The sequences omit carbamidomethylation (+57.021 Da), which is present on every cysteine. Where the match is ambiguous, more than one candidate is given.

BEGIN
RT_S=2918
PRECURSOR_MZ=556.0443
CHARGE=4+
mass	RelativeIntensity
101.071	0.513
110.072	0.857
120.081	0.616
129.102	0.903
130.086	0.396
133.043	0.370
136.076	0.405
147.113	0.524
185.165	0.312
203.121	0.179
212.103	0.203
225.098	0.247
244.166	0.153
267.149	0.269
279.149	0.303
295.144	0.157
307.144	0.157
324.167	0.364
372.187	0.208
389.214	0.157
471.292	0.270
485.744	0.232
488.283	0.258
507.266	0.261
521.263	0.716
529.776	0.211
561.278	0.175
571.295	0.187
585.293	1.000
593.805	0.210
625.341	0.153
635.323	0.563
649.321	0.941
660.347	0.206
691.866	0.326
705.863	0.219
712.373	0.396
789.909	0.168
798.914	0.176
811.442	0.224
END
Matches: {"RQGNERQTAQQIVSHVQNK": "99%"}
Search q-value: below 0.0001 | Taxon: Mus musculus | Precursor neutral mass: 2220.148 Da
Fragment matches: b10++ (585.293) | b11++ (649.321) | y1-H2O+ (129.102) | imm(H) (110.072) | b9++ (521.263) | y1+ (147.113) | imm(Q) (101.071) | y1-NH3+ (130.086) | y6+ (712.373) | b8+++ (324.167) | y4+ (488.283) | SH internal (225.098) | b8++ (485.744) | y7+ (811.442) | b12++ (705.863) | y3-NH3+ (372.187) | b14++ (798.914) | b14-H2O++ (789.909) | y3+ (389.214) | y5+ (625.341)

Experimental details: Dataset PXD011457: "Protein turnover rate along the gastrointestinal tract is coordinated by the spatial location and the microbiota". The specimen is from Mus musculus. Sample details: fraction: SAX fraction pH 11. Proteolysis: trypsin. Peptides were fragmented with HCD.